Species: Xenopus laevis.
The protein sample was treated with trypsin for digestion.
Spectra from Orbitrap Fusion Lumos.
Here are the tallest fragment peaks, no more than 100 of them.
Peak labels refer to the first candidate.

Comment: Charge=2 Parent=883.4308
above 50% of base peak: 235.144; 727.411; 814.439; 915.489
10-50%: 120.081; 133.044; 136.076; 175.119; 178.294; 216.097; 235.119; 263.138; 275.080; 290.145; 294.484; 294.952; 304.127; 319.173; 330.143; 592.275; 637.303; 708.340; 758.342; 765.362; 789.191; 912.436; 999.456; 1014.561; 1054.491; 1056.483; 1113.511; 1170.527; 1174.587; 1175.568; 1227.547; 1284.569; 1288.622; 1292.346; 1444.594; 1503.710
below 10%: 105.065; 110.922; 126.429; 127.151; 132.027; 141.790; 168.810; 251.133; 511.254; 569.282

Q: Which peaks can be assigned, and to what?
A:
y1+	175.119
y2+	290.145
y6+	727.411
y7+	814.439
y8+	915.489
y9+	1014.561
y10+	1174.587
y11+	1288.622
y13+	1503.710
b2+	263.138
b5+	592.275
a2+	235.144
int. SQ	216.097
int. NC[+57.0215]	275.080
int. SQN	330.143
imm C(cam)	133.044
imm Y	136.076

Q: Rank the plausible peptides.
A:
1) YVSQNC[+57.0215]VTSPLNIDR (0.99)
Likely interfering peptide: FSSC[+57.0215]GGGGGSFGAGGGFGSR, charge 2, m/z 883.37; its peaks: y3+ 319.173, y7+ 637.303, y8+ 708.340, y9+ 765.362, y10+ 912.436, y11+ 999.456, y12+ 1056.483, y13+ 1113.511, y14+ 1170.527, y15+ 1227.547, y16+ 1284.569, y17+ 1444.594